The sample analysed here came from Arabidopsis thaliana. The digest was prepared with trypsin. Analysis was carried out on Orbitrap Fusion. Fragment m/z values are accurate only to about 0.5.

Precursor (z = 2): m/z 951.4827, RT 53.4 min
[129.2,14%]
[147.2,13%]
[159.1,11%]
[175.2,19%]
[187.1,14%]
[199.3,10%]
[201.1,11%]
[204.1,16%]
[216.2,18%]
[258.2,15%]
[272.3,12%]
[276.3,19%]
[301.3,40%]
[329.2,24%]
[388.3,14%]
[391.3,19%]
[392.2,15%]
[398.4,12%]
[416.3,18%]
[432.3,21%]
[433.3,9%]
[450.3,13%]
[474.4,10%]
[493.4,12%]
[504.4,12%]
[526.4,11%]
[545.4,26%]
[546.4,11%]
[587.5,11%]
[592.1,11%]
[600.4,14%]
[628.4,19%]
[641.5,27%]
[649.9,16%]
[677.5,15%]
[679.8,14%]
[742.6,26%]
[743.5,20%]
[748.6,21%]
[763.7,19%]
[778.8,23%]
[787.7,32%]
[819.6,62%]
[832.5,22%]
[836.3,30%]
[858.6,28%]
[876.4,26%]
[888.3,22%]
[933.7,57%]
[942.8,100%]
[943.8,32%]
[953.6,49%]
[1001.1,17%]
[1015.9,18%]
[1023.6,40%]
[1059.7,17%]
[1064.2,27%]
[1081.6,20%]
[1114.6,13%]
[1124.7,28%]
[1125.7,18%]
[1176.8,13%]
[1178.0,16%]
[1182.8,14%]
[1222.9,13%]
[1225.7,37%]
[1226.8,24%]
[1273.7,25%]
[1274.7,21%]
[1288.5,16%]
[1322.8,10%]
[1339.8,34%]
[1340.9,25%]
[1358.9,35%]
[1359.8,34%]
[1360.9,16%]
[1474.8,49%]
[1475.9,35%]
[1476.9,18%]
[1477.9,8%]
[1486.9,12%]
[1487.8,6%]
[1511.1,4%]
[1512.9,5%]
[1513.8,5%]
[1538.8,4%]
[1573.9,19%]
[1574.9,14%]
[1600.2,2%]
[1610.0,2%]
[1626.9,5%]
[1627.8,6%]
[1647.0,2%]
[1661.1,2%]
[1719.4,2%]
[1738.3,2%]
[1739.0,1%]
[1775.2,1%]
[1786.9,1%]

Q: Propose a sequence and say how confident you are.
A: TGGISFNTTAPLTHIDEK (0.99)

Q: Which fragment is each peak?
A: 147.2 (y1); 276.3 (y2); 391.3 (y3); 504.4 (y4); 641.5 (y5); 742.6 (y6); 1023.6 (y9); 1124.7 (y10); 1225.7 (y11); 1339.8 (y12); 1486.9 (y13); 1573.9 (y14); 787.7 (y14^2+); 159.1 (b2); 216.2 (b3); 329.2 (b4); 416.3 (b5); 677.5 (b7); 1626.9 (b16); 129.2 (y1-18); 258.2 (y2-18); 1322.8 (y12-17); 398.4 (b5-18); 545.4 (b6-18); 1610.0 (b16-17); 1739.0 (b17-17); 301.3 (a4); 388.3 (a5); 942.8 (precursor-18^2+); 546.4 (b6-18 iso1); 1125.7 (y10 iso1); 1226.8 (y11 iso1); 1340.9 (y12 iso1); 1487.8 (y13 iso1); 1574.9 (y14 iso1)